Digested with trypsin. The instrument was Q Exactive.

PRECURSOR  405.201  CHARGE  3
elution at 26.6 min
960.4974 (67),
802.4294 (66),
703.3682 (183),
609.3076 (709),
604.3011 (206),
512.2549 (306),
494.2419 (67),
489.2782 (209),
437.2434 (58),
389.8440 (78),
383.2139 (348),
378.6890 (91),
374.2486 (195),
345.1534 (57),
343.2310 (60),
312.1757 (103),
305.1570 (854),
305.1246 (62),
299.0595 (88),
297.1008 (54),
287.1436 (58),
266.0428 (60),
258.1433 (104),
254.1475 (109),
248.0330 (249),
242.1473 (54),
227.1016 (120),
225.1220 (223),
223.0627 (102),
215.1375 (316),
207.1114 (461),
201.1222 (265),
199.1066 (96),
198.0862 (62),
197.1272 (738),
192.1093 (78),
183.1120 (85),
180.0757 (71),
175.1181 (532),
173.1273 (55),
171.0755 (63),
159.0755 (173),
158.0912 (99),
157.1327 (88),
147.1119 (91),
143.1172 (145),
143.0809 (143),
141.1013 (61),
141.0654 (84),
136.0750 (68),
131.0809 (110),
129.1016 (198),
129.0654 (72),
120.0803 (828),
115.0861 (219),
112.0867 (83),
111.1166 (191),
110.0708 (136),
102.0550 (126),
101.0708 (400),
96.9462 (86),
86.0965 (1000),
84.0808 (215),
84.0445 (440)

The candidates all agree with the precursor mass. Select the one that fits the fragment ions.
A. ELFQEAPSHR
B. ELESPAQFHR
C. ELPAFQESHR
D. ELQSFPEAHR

D, namely ELQSFPEAHR.

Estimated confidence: 99%
Peak assignments:
- 84.0445: immonium E-H2O
- 86.0965: immonium L/I
- 101.0708: immonium Q
- 102.0550: a1
- 110.0708: immonium H
- 112.0867: immonium R-NH3
- 120.0803: immonium F
- 158.0912: y1-NH3
- 175.1181: y1
- 192.1093: y3(2+)
- 199.1066: PE-CO internal
- 215.1375: a2
- 225.1220: b2-H2O
- 227.1016: PE internal
- 242.1473: LQ internal
- 305.1570: y5(2+)
- 312.1757: y2
- 378.6890: y6(2+)
- 383.2139: y3
- 494.2419: y4-H2O
- 512.2549: y4
- 609.3076: y5